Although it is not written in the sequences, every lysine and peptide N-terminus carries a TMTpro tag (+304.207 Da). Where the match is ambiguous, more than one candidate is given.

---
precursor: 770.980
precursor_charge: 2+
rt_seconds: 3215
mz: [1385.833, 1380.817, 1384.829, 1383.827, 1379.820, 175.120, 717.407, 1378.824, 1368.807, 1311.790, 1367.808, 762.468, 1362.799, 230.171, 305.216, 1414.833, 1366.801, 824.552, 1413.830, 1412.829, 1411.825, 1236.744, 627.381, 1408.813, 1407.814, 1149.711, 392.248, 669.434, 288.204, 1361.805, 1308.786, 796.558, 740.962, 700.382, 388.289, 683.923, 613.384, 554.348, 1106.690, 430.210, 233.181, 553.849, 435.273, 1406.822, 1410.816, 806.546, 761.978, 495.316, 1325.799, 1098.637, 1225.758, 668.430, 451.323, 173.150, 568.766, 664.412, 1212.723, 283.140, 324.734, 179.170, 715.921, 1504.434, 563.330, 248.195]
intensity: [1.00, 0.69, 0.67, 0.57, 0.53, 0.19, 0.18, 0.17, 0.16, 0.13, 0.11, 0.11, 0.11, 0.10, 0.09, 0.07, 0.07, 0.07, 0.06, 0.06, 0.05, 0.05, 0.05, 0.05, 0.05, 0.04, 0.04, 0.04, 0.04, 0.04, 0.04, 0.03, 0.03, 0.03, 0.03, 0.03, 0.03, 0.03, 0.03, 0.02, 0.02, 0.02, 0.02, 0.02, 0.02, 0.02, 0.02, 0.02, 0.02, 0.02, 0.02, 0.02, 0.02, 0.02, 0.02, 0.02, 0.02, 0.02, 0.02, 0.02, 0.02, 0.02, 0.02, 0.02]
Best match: SKPGQFIR
How sure: 0.99
Formula: C58[13C]14H119N15[15N]4O17
Theoretical neutral mass: 1539.9382 Da
Matched intensity: 17%
Backbone bonds with an ion: 6 of 7
Source protein: Na(+)/H(+) exchange regulatory cofactor NHE-RF1 (Nherf1, P70441)
Order not fixed by the main ion series: P3-G4
Interpreted peaks: 175.120 [y1]; 288.204 [y2]; 305.216 [cleaved tag]; 392.248 [b1]; 435.273 [y3]; 553.849 [b5^2]; 554.348 [b5^2 isotope]; 563.330 [y4]; 627.381 [b6^2]; 683.923 [b7^2]; 700.382 [y6-NH3]; 717.407 [y6]; 761.978 [parent-H2O^2]; 762.468 [parent-NH3^2]; 796.558 [a2]; 806.546 [b2-H2O]; 824.552 [b2]; 1106.690 [b5]; 1149.711 [y7]

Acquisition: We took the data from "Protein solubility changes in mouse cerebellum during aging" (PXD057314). Source species: Mus musculus. Conditions of this sample: run type: fraction series; material: cerebellum; fraction: 20. Digestion: trypsin. The instrument was Orbitrap Exploris 480, and the fragmentation method was HCD.